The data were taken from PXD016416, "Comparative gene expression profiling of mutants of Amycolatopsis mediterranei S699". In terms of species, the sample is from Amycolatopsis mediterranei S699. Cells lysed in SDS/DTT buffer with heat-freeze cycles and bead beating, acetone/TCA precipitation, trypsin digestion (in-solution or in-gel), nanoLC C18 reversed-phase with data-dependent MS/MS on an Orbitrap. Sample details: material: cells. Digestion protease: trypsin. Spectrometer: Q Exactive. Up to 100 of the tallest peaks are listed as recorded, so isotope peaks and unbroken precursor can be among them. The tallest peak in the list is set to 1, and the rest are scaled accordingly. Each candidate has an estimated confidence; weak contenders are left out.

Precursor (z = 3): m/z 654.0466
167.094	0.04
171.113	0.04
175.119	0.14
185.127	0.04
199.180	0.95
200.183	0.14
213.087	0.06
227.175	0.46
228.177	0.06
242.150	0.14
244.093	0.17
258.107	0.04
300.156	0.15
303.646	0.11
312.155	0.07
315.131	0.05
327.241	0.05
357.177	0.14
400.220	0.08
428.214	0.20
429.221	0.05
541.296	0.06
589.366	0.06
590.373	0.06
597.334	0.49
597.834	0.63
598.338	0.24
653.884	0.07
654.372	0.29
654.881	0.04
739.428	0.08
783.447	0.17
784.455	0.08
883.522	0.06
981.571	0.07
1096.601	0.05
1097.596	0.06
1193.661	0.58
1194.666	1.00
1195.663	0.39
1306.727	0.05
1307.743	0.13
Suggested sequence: LLADAGLLPDVVH[+57.0215]TSLLR
Confidence in the match: fairly confident
Modifications: carbamidomethylation on H13 | Formula: C88H150N24O26 | Error: +1.4 ppm | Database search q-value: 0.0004 | From protein: 2,3-bisphosphoglycerate-dependent phosphoglycerate mutase (gpmA, A0A9R0NQX3) | Protein positions: 45-62 | Neutral mass: 1959.118 Da | Order not shown by the fragments: A3-G6, T14-L17
Fragment assignments:
- internal-GL, 171.113
- y1, 175.119
- internal-LA, 185.127
- a2, 199.180
- a2 M+1, 200.183
- internal-PD, 213.087
- b2, 227.175
- b2 M+1, 228.177
- internal-AGL, 242.150
- internal-DAG, 244.093
- internal-ADA, 258.107
- internal-LAD, 300.156
- internal-PDV, 312.155
- internal-ADAG, 315.131
- internal-DAGL, 357.177
- b6, 541.296
- y5, 589.366
- y10(2+), 597.334
- y10(2+) M+1, 597.834
- y10(2+) M+2, 598.338
- y6, 783.447
- y6 M+1, 784.455
- y8, 981.571
- y9, 1096.601
- y9 M+1, 1097.596
- y10, 1193.661